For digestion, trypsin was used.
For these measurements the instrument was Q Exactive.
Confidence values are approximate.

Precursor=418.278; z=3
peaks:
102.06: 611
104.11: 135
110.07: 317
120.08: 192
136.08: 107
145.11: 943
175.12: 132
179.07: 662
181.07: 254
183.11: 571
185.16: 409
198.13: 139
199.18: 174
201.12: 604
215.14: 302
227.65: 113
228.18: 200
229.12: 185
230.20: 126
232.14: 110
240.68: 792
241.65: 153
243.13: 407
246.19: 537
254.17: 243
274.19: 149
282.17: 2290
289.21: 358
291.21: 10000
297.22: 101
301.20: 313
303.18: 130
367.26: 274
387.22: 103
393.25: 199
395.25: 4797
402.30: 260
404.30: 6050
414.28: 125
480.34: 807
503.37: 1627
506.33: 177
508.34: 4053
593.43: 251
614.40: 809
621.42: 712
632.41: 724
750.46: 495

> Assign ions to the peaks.
291.21 is y1 +K[iTRAQ4plex]; 404.30 is y2 +I; 503.37 is y3 +V; 632.41 is y4 +E; 282.17 is b1 +[iTRAQ4plex]-H; 395.25 is b2 +L; 198.13 is b2 2+; 508.34 is b3 +L; 621.42 is b4 +I; 750.46 is b5 +E; 274.19 is y1-NH3; 614.40 is y4-H2O; 254.17 is a1; 367.26 is a2; 480.34 is a3; 593.43 is a4; 201.12 is internal EV-CO; 215.14 is internal IE-CO; 229.12 is internal EV; 243.13 is internal IE; 102.06 is immonium E; 110.07 is immonium H; 145.11 is tag ion

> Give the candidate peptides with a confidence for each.
[iTRAQ4plex]-HLLIEVIK[iTRAQ4plex]
Chance of being right: 99%

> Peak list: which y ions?
y1, y2, y3 and y4.

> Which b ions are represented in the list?
b1, b2, b3, b4 and b5.

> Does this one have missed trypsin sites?
None were missed.